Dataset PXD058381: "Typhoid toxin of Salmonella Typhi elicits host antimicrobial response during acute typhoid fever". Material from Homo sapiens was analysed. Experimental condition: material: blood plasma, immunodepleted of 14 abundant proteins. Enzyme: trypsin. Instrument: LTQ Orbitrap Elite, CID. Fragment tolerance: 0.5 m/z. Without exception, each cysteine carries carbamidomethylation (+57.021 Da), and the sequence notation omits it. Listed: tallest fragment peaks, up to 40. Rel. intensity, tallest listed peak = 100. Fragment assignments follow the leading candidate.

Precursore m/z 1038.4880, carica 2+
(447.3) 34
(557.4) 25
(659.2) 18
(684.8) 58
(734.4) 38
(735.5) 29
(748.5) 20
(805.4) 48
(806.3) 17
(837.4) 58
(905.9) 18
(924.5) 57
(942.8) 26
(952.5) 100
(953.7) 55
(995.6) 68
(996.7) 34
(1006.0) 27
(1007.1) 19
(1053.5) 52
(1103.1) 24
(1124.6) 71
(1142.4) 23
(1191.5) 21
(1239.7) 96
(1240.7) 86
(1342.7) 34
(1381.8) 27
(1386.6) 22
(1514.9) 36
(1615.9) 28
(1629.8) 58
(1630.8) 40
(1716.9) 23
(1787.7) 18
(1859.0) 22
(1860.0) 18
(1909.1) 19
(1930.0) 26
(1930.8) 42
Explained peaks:
447.3  y5
837.4  y8
1053.5  y10
1342.7  y13
1615.9  y16
734.4  b6
805.4  b7
1239.7  b11
1386.6  b12
1514.9  b13
1629.8  b14
1716.9  b15
1859.0  b17
1930.0  b18
924.5  a8
952.5  y9 or b8
1124.6  y11 or b10
806.3  b7 iso1
1240.7  b11 iso1
1630.8  b14 iso1
1860.0  b17 iso1
Ranking:
* [Formyl]-RLYGSEAFATDFQDSAAAK (0.75)